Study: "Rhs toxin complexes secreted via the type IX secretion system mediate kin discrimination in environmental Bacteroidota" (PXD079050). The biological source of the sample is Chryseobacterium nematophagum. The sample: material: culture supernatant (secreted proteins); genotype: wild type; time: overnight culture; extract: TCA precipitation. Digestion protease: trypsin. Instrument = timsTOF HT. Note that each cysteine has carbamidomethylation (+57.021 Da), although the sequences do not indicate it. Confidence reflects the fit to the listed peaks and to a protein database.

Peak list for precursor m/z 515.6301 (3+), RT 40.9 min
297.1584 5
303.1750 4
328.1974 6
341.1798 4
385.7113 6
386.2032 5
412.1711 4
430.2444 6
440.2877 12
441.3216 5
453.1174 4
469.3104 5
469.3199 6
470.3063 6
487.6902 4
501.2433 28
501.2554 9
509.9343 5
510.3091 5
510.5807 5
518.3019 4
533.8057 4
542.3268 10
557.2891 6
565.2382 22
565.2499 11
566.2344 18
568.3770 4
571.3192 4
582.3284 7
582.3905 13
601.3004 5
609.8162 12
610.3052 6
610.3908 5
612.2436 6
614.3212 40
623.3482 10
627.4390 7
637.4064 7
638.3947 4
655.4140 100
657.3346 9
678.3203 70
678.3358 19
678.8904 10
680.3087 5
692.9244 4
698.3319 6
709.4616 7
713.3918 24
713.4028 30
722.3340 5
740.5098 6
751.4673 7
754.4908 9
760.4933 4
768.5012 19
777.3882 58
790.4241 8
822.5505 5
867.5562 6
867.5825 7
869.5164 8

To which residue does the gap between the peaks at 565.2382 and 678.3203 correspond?
With a residue mass of 113.0841, leucine or isoleucine (L/I) matches the gap of 113.0821.

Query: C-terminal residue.
That is arginine (R).

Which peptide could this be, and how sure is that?
SVIKNIIVLDM(ox)AGR 99%

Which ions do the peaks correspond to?
- 303.1750: y_3
- 440.2877: int NIIV
- 469.3104: int IKNI
- 542.3268: b_5
- 565.2382: y_5
- 614.3212: y_6-CH4SO
- 623.3482: y_11^2+
- 637.4064: b_6-H2O
- 655.4140: b_6
- 678.3203: y_6
- 713.3918: y_7-CH4SO
- 751.4673: b_7-NH3
- 768.5012: b_7
- 777.3882: y_7
- 867.5562: b_8

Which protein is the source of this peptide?
T9SS C-terminal target domain-containing protein (D1632_11970, A0A3M7L6I6), residues 386 to 399.

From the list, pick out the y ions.
y3, y5, y6, y7 and y11.

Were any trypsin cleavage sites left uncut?
Number missed: 1, directly after K4.

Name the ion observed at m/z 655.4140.
m/z 655.4140 is identified as b_6, representing the first 6 residues (SVIKNI), charge 1+.